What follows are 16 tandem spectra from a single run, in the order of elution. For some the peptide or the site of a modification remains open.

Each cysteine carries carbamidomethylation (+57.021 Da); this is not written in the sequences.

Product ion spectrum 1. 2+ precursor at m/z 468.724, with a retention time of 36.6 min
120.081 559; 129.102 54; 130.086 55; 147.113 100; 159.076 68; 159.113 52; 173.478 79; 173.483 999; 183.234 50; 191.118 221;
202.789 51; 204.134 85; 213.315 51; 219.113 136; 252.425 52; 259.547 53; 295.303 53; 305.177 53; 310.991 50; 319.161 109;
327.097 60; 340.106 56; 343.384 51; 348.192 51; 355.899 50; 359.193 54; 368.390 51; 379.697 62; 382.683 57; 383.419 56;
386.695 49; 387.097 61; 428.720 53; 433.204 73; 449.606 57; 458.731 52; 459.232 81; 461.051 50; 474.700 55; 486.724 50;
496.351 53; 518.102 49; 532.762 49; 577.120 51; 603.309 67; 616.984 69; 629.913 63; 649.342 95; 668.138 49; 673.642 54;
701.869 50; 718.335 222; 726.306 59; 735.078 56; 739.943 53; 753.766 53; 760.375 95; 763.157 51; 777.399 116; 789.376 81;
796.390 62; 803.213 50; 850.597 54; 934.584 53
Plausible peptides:
* FADGLNN(+0.98)GK: very strong
Explained intensity: 31%
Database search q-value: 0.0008
Species: Chlamydomonas reinhardtii
Annotated peaks:
y1	147.113
y2	204.134
y3	319.161
y4	433.204
y6	603.309
y7	718.335
y8	789.376
b2	219.113
y1-H2O	129.102
y1-NH3	130.086
a2	191.118
immonium F	120.081

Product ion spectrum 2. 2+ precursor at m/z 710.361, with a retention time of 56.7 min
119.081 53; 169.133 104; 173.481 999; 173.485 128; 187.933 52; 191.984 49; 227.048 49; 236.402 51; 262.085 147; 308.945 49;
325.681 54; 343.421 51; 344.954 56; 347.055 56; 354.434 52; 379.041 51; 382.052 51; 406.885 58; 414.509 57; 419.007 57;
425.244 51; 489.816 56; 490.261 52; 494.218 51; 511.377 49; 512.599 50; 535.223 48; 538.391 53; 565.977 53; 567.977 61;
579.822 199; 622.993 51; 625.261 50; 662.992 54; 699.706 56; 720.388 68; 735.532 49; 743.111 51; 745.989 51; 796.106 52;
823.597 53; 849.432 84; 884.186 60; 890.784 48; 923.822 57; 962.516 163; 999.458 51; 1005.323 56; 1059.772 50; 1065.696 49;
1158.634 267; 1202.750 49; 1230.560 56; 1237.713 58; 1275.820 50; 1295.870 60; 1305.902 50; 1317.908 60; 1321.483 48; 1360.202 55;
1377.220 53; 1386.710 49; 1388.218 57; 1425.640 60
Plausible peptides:
* TCPVLESGTTNLK: moderate
Annotated peaks:
y7	720.388
y8	849.432
y9	962.516
y11	1158.634
y11++	579.822
b2	262.085

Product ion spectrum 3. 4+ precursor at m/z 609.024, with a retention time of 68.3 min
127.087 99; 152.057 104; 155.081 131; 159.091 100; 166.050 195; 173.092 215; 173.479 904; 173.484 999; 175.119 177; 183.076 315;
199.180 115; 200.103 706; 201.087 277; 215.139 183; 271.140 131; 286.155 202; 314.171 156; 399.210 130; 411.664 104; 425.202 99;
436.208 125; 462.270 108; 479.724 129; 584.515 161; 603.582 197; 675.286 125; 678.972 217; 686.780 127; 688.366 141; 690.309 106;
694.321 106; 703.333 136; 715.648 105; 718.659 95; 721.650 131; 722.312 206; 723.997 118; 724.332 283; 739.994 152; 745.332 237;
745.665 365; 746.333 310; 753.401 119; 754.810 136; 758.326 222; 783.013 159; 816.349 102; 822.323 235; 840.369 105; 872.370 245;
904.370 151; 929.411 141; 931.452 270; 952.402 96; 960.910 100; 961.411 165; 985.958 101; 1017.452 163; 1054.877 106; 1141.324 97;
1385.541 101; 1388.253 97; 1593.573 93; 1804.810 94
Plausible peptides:
* AQAELLNWHGSGM(+15.99)SIMEM(+31.99)SHR: very weak
* AQAELLNWHGSGM(+15.99)SIM(+31.99)EMSHR: very weak
Annotated peaks (first sequence):
y1	175.119
y3	399.210
y6	822.323
y6++	411.664
y15++	904.370
y16++	960.910
y17++	1017.452
y18+++	721.650
y19+++	745.332
b2	200.103
b3	271.140
y15-CH4SO++	872.370
y16-NH3++	952.402
b2-NH3	183.076
internal AEL	314.171
immonium W	159.091
y19+++ isotope	745.665
y16++ isotope	961.411

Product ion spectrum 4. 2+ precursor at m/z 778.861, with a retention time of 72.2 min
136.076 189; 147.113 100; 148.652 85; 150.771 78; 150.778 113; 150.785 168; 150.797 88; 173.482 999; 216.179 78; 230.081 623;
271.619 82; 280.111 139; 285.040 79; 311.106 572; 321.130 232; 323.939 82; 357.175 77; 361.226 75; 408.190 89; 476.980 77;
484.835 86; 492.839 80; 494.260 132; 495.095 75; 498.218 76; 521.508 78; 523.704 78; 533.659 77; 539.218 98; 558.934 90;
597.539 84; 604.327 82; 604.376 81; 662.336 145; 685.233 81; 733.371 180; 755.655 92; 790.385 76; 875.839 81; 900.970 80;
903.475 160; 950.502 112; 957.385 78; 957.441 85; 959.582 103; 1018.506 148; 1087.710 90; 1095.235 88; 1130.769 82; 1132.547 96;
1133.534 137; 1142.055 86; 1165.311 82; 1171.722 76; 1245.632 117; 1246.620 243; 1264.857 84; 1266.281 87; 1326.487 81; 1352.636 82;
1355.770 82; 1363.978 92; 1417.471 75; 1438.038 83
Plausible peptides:
* YM(+15.99)IDN(+0.98)GLASEADIK: very strong
Explained intensity: 25%
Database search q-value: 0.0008
Species: Chlamydomonas reinhardtii
Annotated peaks:
y1	147.113
y6	662.336
y7	733.371
y9	903.475
y10	1018.506
y11	1133.534
y12	1246.620
b2	311.106
b4	539.218
internal N(+0.98)GLA	357.175
immonium Y	136.076

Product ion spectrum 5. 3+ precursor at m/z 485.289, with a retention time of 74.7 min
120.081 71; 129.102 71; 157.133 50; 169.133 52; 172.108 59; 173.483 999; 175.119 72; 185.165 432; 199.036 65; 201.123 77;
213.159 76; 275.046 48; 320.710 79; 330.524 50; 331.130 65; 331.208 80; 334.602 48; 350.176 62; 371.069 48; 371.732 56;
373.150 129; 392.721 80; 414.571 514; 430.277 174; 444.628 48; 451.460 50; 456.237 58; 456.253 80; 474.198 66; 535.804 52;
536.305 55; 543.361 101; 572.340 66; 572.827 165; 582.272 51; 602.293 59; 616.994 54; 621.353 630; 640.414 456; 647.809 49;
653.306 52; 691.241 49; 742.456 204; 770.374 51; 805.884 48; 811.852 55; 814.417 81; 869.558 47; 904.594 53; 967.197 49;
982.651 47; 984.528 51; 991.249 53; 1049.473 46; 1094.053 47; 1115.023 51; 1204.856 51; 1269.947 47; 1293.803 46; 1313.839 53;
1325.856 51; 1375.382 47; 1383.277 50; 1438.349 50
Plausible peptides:
* LVPGW(+31.99)TKPIVVGR: strong
Explained intensity: 48%
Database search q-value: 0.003
Species: Chlamydomonas reinhardtii
Annotated peaks:
y1	175.119
y3	331.208
y4	430.277
y5	543.361
y6	640.414
y6++	320.710
y8	869.558
y10++	572.827
y11++	621.353
y11+++	414.571
b2	213.159
b8++	456.253
y9-NH3++	535.804
a2	185.165
internal PGW(+31.99)	373.150
internal PGW(+31.99)T	474.198
internal PGW(+31.99)TK	602.293
y9-NH3++ isotope	536.305

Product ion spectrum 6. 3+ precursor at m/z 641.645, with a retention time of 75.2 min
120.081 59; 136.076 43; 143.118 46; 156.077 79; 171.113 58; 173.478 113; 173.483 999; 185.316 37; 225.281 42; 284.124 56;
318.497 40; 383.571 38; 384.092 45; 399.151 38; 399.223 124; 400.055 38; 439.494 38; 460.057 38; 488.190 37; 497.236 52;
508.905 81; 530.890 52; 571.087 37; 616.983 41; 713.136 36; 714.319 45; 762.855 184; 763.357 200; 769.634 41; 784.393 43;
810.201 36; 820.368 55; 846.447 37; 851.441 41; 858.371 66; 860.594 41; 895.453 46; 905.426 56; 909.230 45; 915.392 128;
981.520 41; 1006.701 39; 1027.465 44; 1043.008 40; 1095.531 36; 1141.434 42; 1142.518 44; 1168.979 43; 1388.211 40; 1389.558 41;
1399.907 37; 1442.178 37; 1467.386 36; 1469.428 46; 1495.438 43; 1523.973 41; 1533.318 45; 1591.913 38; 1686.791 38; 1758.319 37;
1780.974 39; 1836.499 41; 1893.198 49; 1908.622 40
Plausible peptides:
* LGLDPADVNIGGSSN(+0.98)GNGKH: weak
* LGLDPADVNIGGSSNGN(+0.98)GKH: weak
Species: Chlamydomonas reinhardtii
Annotated peaks (first sequence):
y1	156.077
y7	714.319
y9	858.371
y10	915.392
y12	1142.518
y16++	762.855
y17++	820.368
y19++	905.426
b2	171.113
b4	399.223
b9	895.453
a2	143.118
internal DPA	284.124
internal DPAD	399.151
internal PADVN	497.236
y16++ isotope	763.357

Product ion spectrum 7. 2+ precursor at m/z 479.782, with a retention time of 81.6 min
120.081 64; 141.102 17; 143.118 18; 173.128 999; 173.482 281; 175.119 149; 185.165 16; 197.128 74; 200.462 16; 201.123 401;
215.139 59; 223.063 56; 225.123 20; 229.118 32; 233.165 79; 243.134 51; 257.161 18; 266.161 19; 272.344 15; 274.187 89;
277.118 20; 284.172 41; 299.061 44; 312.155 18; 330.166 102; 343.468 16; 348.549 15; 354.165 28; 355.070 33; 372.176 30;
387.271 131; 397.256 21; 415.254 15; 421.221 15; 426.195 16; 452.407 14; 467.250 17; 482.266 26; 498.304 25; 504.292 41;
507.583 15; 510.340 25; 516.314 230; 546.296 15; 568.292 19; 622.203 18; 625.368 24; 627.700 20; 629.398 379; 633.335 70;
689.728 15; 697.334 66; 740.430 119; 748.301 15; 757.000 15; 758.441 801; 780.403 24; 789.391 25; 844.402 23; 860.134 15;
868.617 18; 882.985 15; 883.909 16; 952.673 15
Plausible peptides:
* SLEIELVR: very strong
Explained intensity: 71%
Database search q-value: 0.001
Species: Chlamydomonas reinhardtii
Annotated peaks:
y1	175.119
y2	274.187
y3	387.271
y4	516.314
y5	629.398
y6	758.441
b2	201.123
b3	330.166
y2-NH3	257.161
y4-H2O	498.304
y6-H2O	740.430
b3-H2O	312.155
a2	173.128
internal LE-CO	215.139
internal LE-H2O	225.123
internal LE	243.134
internal EIE-H2O	354.165
internal EIE	372.176

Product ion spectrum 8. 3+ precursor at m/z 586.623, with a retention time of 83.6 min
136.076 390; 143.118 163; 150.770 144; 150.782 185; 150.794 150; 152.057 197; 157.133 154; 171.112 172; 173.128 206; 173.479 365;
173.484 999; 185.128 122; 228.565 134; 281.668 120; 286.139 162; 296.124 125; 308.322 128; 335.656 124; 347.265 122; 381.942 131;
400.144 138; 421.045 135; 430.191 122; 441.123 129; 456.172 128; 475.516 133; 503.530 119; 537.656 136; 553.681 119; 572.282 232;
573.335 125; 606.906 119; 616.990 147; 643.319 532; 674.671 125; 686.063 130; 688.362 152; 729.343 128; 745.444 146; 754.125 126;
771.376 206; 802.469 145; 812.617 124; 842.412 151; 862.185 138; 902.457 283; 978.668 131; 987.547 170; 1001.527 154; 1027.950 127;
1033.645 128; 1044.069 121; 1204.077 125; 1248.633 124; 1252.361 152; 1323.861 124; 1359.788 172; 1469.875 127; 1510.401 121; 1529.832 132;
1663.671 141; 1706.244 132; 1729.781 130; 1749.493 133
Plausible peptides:
* VSIGSDAVDAAQAYYAR picked at isotope +1: strong
Explained intensity: 15%
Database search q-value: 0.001
Species: Chlamydomonas reinhardtii
Annotated peaks:
y4	572.282
y5	643.319
y6	771.376
y7	842.412
y14++	729.343
immonium Y	136.076

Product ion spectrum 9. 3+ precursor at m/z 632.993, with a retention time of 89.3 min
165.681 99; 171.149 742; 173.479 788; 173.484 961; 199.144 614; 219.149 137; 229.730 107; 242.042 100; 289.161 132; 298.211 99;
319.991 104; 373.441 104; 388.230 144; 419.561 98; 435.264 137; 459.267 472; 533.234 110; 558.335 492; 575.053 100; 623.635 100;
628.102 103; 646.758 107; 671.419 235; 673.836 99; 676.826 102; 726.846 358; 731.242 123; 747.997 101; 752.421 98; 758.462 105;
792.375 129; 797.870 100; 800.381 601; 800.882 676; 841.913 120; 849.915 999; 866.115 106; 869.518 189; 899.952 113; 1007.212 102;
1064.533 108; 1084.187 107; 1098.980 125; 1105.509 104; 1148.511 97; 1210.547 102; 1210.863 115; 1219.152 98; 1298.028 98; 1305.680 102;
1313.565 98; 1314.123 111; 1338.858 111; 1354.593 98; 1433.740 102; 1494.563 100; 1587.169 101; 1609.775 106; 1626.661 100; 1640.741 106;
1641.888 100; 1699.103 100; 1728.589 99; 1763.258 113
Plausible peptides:
* VVVFTQGCDPTIVAVGGR + a sodium ion in place of a proton (+21.982 Da) (site open): strong
Species: Chlamydomonas reinhardtii
Annotated peaks:
y3	289.161
y4	388.230
y5	459.267
y6	558.335
y7	671.419
y9	869.518
y9++	435.264
y14++	726.846
y15++	800.381
y16++	849.915
b2	199.144
b3	298.211
a2	171.149
y15++ isotope	800.882

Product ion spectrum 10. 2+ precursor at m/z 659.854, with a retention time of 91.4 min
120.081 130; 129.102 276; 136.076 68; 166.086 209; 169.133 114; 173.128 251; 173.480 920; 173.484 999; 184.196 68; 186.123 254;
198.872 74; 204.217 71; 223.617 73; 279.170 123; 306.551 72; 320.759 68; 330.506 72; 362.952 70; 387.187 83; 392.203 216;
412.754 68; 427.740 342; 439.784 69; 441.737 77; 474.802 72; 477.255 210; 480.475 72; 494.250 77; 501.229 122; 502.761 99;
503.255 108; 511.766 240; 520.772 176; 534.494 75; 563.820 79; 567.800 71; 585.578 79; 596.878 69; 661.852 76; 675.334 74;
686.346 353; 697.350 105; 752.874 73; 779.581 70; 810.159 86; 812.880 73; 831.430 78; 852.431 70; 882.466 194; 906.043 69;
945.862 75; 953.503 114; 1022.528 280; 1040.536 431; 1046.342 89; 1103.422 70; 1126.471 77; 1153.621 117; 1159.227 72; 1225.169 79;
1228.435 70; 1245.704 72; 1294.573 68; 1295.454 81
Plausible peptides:
* GKPTSTNPVASIF: very strong
Explained intensity: 37%
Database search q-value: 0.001
Species: Chlamydomonas reinhardtii
Termini: one end was not made by the enzyme
Annotated peaks:
y1	166.086
y2	279.170
b2	186.123
b7	686.346
b8++	392.203
b9	882.466
b9++	441.737
b10	953.503
b10++	477.255
b11	1040.536
b11++	520.772
b12	1153.621
y8-NH3	831.430
b11-H2O	1022.528
b11-H2O++	511.766
internal PTST	387.187
internal PTSTN	501.229
immonium F	120.081

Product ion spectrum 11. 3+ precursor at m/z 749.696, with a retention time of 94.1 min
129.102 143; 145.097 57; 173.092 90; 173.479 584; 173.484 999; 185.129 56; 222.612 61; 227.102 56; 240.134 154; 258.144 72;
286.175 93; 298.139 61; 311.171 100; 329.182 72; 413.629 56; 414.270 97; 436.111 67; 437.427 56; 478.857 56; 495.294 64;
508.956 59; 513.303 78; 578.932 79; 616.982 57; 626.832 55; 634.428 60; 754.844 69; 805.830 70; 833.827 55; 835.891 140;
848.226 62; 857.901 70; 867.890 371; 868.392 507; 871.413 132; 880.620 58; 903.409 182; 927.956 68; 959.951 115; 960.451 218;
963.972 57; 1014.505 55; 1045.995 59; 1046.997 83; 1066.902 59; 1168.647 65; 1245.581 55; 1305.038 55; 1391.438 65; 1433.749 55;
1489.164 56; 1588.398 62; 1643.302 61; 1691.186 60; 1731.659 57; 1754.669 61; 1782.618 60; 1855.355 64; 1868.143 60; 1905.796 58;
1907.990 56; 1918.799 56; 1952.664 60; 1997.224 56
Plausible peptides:
* GVTALAPEAQNFDLM(+15.99)YNQVK + a sodium ion in place of a proton (+21.982 Da) (site open): weak
Annotated peaks:
y12++	754.844
y14++	867.890
y15++	903.409
y16++	959.951
y18++	1045.995
b3	258.144
b4	329.182
b6	513.303
y10-CH4SO	1245.581
y14-CH4SO++	835.891
y15-CH4SO++	871.413
y16-CH4SO++	927.956
b3-H2O	240.134
b4-H2O	311.171
b6-H2O	495.294
a2	129.102
internal TAL	286.175
internal APE	298.139
y14++ isotope	868.392
y16++ isotope	960.451

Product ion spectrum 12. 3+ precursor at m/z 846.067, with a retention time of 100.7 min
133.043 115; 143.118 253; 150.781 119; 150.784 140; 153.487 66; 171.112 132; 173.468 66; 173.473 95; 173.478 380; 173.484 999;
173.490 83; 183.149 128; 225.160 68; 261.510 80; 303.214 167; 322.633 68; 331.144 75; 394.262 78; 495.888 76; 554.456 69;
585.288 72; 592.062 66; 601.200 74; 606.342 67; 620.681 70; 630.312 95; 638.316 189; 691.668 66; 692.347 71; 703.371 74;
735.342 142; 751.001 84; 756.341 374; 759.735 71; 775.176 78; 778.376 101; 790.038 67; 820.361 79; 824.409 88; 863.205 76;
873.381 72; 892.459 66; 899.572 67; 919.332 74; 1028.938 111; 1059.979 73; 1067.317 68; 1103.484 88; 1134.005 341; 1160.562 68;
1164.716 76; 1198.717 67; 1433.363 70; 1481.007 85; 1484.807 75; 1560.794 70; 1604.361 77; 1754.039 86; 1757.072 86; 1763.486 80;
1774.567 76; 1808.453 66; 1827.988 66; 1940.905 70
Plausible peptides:
* GLVPLSNTN(+0.98)GESWCM(+15.99)GLDGLDKR: moderate
* GLVPLSN(+0.98)TNGESWCM(+15.99)GLDGLDKR: very weak
Annotated peaks (first sequence):
y2	303.214
y6	703.371
y14++	820.361
y18++	1028.938
y20++	1134.005
y20+++	756.341
b2	171.112
a2	143.118
immonium C(cam)	133.043

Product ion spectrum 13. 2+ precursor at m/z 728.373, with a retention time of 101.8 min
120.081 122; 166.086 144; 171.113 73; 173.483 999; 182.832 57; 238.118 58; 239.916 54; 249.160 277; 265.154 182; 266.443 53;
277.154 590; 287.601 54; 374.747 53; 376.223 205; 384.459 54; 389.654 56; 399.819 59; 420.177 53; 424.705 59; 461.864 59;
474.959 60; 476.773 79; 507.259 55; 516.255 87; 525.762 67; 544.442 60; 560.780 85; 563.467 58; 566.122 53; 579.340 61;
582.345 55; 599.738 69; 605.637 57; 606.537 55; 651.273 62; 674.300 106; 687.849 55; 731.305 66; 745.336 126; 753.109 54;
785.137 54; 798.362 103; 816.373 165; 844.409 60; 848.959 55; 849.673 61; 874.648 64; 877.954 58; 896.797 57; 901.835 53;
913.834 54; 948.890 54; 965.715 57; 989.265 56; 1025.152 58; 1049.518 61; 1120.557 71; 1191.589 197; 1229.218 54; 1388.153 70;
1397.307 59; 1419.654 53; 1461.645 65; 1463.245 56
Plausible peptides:
* YLVPSASTTEAAVF: strong
Explained intensity: 29%
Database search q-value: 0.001
Species: Chlamydomonas reinhardtii
Termini: one end was not made by the enzyme
Annotated peaks:
y1	166.086
y2	265.154
b2	277.154
b3	376.223
b10	1049.518
b11	1120.557
b12	1191.589
a2	249.160
immonium F	120.081

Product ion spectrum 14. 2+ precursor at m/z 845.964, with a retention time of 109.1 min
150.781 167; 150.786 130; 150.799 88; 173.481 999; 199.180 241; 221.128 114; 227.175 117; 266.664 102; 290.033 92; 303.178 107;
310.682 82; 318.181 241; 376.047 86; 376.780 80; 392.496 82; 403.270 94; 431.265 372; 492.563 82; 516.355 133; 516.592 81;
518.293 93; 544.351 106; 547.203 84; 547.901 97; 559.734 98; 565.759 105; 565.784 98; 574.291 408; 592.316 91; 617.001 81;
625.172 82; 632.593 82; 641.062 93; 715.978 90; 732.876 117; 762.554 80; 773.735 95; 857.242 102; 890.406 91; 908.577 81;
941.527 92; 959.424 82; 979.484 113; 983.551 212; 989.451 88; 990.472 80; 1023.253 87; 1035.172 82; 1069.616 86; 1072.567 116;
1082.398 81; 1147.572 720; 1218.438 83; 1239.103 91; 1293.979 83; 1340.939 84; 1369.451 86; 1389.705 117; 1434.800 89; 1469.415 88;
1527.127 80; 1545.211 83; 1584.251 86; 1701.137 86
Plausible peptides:
* LIFGLPATW(+31.99)AATQAAK: very weak
Annotated peaks:
y5	518.293
y9	979.484
y11	1147.572
y11++	574.291
y14++	732.876
b2	227.175
b4	431.265
b5	544.351
a2	199.180
a4	403.270
a5	516.355
internal IFG	318.181

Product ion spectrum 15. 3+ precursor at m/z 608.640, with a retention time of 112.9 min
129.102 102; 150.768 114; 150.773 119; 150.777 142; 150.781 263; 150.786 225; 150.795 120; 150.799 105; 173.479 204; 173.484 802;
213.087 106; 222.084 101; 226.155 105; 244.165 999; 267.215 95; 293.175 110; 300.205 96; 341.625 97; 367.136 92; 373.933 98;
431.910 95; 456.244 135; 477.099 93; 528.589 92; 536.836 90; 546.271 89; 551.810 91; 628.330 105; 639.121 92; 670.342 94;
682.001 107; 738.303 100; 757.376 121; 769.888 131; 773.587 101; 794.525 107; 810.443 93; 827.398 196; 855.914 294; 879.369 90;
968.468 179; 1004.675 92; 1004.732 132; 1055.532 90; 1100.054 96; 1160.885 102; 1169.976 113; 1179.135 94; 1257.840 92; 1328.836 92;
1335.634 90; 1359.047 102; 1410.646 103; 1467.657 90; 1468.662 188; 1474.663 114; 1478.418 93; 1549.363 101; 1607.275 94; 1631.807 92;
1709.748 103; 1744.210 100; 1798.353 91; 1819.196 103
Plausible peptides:
* IGDSLAEFLVEATPDPK with a sodium ion in place of a proton (+21.982 Da); the site is not settled: strong
Annotated peaks:
y2	244.165
y4	456.244
y6	628.330
y7	757.376
y14++	769.888
y15++	827.398
y16++	855.914
b9	968.468
y1-H2O	129.102
y2-H2O	226.155

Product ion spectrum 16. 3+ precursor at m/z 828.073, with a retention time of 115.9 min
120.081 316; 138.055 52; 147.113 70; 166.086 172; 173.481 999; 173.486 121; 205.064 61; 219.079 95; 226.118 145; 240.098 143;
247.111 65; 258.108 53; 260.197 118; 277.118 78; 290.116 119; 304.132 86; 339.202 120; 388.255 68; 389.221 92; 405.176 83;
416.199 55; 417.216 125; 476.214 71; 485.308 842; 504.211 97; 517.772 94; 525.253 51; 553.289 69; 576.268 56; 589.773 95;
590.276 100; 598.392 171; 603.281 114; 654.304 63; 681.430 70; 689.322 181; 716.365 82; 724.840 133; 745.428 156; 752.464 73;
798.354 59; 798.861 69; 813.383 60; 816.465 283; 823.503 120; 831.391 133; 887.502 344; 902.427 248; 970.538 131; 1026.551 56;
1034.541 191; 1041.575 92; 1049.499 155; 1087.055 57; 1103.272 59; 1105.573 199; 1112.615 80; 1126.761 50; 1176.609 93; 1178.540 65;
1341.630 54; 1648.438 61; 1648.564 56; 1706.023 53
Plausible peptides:
* VM(+15.99)GLGELDAFEQAAM(+31.99)AAMLPQLK: moderate
* VM(+15.99)GLGELDAFEQAAMAAM(+31.99)LPQLK: very weak
Species: Chlamydomonas reinhardtii
Annotated peaks (first sequence):
y1	147.113
y2	260.197
y3	388.255
y4	485.308
y5	598.392
y9	1034.541
y9++	517.772
y10	1105.573
y10++	553.289
y11	1176.609
b2	247.111
b3	304.132
b4	417.216
b6	603.281
b7	716.365
b8	831.391
b9	902.427
b10	1049.499
b11	1178.540
b8-H2O	813.383
a4	389.221
internal LPQ	339.202
internal FEQ	405.176
internal AFEQ	476.214
immonium F	120.081

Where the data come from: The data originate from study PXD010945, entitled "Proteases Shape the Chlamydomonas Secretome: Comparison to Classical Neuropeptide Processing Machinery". The sample material stems from Chlamydomonas reinhardtii. Experimental condition: material: soluble secretome of mating gametes; extract: SDS-PAGE gel slice, tryptic digest. The digestion used trypsin. Measured on Orbitrap Fusion (HCD).